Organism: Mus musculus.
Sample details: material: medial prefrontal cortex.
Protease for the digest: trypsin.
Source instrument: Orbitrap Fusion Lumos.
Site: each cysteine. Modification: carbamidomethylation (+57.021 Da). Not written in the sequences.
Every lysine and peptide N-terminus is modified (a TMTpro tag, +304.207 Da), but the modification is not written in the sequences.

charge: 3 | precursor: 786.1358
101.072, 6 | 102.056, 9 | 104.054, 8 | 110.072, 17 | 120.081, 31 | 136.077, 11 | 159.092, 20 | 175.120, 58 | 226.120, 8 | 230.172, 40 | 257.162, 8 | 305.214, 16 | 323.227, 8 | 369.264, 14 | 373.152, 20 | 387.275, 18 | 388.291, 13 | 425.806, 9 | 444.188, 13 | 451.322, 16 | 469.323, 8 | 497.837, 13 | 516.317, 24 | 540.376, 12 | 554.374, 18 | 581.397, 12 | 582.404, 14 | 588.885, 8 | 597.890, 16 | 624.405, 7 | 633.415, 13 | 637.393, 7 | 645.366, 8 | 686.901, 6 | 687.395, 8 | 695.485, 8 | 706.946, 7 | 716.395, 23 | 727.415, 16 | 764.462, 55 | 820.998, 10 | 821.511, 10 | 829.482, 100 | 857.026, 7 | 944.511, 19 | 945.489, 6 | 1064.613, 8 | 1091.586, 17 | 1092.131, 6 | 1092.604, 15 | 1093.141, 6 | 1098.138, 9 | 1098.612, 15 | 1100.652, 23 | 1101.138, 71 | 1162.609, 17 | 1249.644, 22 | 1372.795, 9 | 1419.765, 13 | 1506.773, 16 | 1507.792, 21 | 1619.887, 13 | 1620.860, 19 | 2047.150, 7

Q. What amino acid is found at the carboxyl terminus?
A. The residue is arginine (R).

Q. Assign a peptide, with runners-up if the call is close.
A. {"KLSGLSAFDIAEELVR": 0.99}

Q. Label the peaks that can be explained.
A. y7 = 829.482 | y1 = 175.120 | b9²⁺ = 764.462 | immonium F = 120.081 | y4 = 516.317 | y6 = 716.395 | y11 = 1249.644 | y8 = 944.511 | y3 = 387.275 | b5²⁺ = 554.374 | y9 = 1091.586 | y10 = 1162.609 | intact tag = 305.214 | b6²⁺ = 597.890 | y14 = 1506.773 | b1²⁺ = 369.264 | b4²⁺ = 497.837 | y15 = 1619.887 | b7²⁺ = 633.415 | y13 = 1419.765 | b10²⁺ = 820.998 | immonium E = 102.056 | b2²⁺ = 425.806 | b6-H2O²⁺ = 588.885 | y2-NH3 = 257.162 | y5 = 645.366 | b3²⁺ = 469.323 | b7-H2O²⁺ = 624.405 | b8²⁺ = 706.946